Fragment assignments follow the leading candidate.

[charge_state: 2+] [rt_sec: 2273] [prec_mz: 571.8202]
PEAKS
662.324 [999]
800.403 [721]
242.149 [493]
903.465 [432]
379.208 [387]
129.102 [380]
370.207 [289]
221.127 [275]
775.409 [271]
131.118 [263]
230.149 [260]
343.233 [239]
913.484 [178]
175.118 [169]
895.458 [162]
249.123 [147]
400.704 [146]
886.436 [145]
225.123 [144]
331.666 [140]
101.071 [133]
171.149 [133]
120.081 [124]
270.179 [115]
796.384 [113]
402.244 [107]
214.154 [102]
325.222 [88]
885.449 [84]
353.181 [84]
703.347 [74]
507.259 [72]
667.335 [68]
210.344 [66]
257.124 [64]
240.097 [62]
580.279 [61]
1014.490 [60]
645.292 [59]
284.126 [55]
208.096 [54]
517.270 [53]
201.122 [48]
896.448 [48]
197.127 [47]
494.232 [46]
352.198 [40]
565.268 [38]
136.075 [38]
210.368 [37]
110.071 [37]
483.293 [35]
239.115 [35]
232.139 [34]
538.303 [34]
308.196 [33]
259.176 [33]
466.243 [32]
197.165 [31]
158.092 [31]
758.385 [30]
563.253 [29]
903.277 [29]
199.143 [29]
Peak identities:
y1	175.118
y2	232.139
y4	402.244
y5	517.270
y6	703.347
y7	800.403
y7++	400.704
y8	913.484
b2	230.149
b3	343.233
y1-NH3	158.092
b3-H2O	325.222
Rank 1: TKLPWDAVGR
Confidence: very strong, 99%
Other possibilities: nothing close
PTMs: none
Molecular formula: C52H83N15O14
Error: +1.3 ppm
Apparently also in the isolation window: LQQLPADFGR [z=2] - b2 242.149, b3 370.207, y3 379.208, b4 483.293, y4 494.232, y5 565.268, y6 662.324, y7 775.409, y8 903.465

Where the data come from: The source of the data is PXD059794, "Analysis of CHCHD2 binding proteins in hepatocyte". Organism: Mus musculus. Sample conditions: material: primary hepatocytes; genotype: overexpression of human CHCHD2 (adenovirus); extract: co-immunoprecipitation eluate. enzyme=trypsin. The instrument used was Q Exactive HF.